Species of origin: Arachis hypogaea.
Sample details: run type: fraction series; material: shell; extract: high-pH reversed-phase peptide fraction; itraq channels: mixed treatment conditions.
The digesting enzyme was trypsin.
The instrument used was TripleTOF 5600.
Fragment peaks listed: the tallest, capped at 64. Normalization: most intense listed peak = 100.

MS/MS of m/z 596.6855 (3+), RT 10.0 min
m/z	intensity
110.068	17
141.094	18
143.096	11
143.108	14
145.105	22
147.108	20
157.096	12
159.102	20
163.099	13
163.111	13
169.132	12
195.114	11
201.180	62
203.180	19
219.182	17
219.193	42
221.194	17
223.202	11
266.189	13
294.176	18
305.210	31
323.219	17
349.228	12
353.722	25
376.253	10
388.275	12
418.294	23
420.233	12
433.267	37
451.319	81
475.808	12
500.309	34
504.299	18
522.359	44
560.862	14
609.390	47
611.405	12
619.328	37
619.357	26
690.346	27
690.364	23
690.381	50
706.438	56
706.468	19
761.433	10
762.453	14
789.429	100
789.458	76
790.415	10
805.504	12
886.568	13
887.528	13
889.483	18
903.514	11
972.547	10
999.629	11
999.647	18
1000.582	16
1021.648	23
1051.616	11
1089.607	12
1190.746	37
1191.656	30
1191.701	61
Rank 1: (+304.21)-QADAVPPVPSAK(+304.21) (99%)
PTMs: an iTRAQ 8-plex tag on the N-terminus and an iTRAQ 8-plex tag on K12
Monoisotopic mass: 1787.0403 Da
Explained intensity: 36%
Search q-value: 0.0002
From protein: Elongation factor 1-gamma (Ahy_B02g058118, A0A445ADV8)
Position in protein: 173-184
Order not shown by the fragments: none
Annotated peaks: 305.210 = tag ion, 353.722 = y4²⁺, 433.267 = b1, 451.319 = y1, 500.309 = y7²⁺, 504.299 = b2, 522.359 = y2, 609.390 = y3, 619.328 = b3, 690.364 = b4, 706.438 = y4, 789.429 = b5, 805.504 = y5, 999.629 = y7